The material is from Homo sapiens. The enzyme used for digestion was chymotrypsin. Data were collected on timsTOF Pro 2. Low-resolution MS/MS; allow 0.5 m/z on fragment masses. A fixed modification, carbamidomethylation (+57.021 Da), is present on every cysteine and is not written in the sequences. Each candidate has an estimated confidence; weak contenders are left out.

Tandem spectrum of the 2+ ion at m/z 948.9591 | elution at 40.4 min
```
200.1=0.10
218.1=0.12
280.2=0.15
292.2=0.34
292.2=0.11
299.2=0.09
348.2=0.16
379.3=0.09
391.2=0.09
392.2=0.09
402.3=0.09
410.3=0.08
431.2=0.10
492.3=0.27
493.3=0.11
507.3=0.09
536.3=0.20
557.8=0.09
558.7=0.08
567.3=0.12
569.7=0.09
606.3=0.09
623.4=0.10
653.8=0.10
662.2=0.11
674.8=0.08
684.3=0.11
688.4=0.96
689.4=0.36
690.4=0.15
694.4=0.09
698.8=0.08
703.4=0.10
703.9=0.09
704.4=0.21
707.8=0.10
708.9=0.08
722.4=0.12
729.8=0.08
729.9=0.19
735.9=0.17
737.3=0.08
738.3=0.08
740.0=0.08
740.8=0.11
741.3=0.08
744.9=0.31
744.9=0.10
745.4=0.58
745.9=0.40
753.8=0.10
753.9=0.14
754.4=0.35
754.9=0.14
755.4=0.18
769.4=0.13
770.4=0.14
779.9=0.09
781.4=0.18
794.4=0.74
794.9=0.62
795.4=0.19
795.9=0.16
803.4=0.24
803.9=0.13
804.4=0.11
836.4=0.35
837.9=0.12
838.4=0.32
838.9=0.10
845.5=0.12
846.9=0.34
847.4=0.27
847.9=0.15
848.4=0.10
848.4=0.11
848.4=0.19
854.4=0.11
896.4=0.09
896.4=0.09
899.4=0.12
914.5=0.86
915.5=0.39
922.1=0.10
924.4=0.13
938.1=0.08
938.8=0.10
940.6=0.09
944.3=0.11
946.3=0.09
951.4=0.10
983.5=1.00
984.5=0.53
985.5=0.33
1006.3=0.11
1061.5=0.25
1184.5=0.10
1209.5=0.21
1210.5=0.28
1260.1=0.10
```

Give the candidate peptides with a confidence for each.
1. GCLVKDYFPEPVTVSW | near certain, 99%

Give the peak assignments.
b2-H2O	200.1
b2	218.1
y2	292.2
y3	391.2
a4	402.3
y4	492.3
y4 M+1	493.3
y6	688.4
y6 M+1	689.4
b7	836.4
b15(2+)	846.9
y8-H2O	896.4
y8	914.5
y8 M+1	915.5
b8	983.5
b8 M+1	984.5
y9	1061.5
b10	1209.5

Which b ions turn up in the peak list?
b2, b7, b8, b10 and b15.

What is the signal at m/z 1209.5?
At m/z 1209.5: b10, corresponding to the first 10 residues (GCLVKDYFPE), charge 1+.

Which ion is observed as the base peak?
m/z 983.5 is identified as b8, representing the first 8 residues (GCLVKDYF), charge 1+.

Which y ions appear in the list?
y2, y3, y4, y6, y8 and y9.